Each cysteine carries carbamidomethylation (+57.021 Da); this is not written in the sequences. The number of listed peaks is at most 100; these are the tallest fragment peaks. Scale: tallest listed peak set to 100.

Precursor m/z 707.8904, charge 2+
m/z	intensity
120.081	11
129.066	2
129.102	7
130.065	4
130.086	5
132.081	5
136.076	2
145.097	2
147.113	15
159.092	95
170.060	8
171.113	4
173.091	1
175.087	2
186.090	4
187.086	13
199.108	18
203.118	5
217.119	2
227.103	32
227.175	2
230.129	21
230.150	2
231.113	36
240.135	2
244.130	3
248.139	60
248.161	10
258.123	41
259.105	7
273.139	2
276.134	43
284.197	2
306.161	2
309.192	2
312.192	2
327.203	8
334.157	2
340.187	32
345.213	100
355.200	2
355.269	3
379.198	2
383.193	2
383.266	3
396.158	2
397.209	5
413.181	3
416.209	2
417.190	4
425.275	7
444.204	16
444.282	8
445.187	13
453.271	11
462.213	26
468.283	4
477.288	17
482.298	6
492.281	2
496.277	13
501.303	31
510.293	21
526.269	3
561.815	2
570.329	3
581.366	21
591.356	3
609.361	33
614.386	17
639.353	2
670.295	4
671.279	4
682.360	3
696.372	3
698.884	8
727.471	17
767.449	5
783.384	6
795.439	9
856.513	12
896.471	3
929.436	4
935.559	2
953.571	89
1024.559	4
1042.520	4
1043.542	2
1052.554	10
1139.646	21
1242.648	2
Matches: {"QFWPELIGVPTK": "almost certain, 99%"}
Intensity explained: 80% | Bonds covered: 10 of 11 | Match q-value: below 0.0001 | Precursor neutral mass: 1413.766 Da | Stretches of unproven order: Q1-F2
Peaks accounted for:
m/z 120.081: F immonium
m/z 129.102: y1-H2O
m/z 130.086: y1-NH3
m/z 147.113: y1
m/z 159.092: W immonium
m/z 171.113: internal-IG
m/z 199.108: internal-PT
m/z 227.103: internal-PE
m/z 227.175: internal-LI
m/z 230.150: y2-H2O
m/z 248.139: a2
m/z 248.161: y2
m/z 258.123: b2-H2O
m/z 259.105: b2-NH3
m/z 276.134: b2
m/z 284.197: internal-LIG
m/z 306.161: internal-FW-CO
m/z 327.203: y3-H2O
m/z 334.157: internal-FW
m/z 340.187: internal-PEL
m/z 345.213: y3
m/z 355.200: internal-GVPT
m/z 383.266: internal-LIGV
m/z 413.181: internal-WPE
m/z 444.204: b3-H2O
m/z 444.282: y4
m/z 445.187: b3-NH3
m/z 453.271: internal-PELI
m/z 462.213: b3
m/z 468.283: y9-H2O++
m/z 477.288: y9++
m/z 501.303: y5
m/z 510.293: internal-PELIG
m/z 526.269: internal-WPEL
m/z 561.815: y10-NH3++
m/z 570.329: y10++
m/z 609.361: internal-PELIGV
m/z 614.386: y6
m/z 670.295: b5-H2O
m/z 671.279: b5-NH3
m/z 698.884: parent-H2O++
m/z 727.471: y7
m/z 783.384: b6-H2O
m/z 856.513: y8
m/z 896.471: b7-H2O
m/z 935.559: y9-H2O
m/z 953.571: y9
m/z 1052.554: b9-H2O
m/z 1139.646: y10

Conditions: Biological source: Solanum lycopersicum. Sample conditions: strain: Micro-Tom; material: stamens from 10 mm floral buds. Digestion protease: trypsin. The mass spectrometer used for acquisition was Q Exactive.